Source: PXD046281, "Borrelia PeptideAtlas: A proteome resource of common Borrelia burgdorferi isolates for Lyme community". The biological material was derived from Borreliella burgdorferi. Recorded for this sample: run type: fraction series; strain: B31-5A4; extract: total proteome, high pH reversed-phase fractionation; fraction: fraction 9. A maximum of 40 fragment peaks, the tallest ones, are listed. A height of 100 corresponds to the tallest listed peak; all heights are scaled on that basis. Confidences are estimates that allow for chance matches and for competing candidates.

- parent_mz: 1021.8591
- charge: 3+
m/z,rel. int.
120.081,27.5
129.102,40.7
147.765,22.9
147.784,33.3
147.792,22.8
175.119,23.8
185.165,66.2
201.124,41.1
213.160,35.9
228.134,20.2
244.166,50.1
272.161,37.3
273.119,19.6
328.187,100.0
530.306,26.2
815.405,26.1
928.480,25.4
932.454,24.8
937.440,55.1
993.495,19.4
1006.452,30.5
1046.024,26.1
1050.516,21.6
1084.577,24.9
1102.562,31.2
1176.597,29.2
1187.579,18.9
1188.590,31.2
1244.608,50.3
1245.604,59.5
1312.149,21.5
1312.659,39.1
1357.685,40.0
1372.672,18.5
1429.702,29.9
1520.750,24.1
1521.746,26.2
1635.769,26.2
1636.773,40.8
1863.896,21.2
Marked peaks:
175.12  y_1
530.31  y_4
937.44  y_7
1050.52  y_8
1187.58  y_9
1244.61  y_10
1357.69  y_11
1520.75  y_12
1635.77  y_13
1863.90  y_15
932.45  y_15++
1046.02  y_17++
1102.56  y_18++
1312.15  y_22++
213.16  b_2
328.19  b_3
185.17  a_2
201.12  internal IS
228.13  internal LN
273.12  internal SGQ
120.08  imm(F)
1245.60  y_10 isotope
1312.66  y_22++ isotope
1521.75  y_12 isotope
1636.77  y_13 isotope
Putative peptide: VIDISGQFLNLN(deam)IDYLGHIYEDQNIR, probable
Elemental formula: C138H211N35O44 | Backbone bonds with an ion: 15 of 25 | Measured neutral mass: 3062.555 Da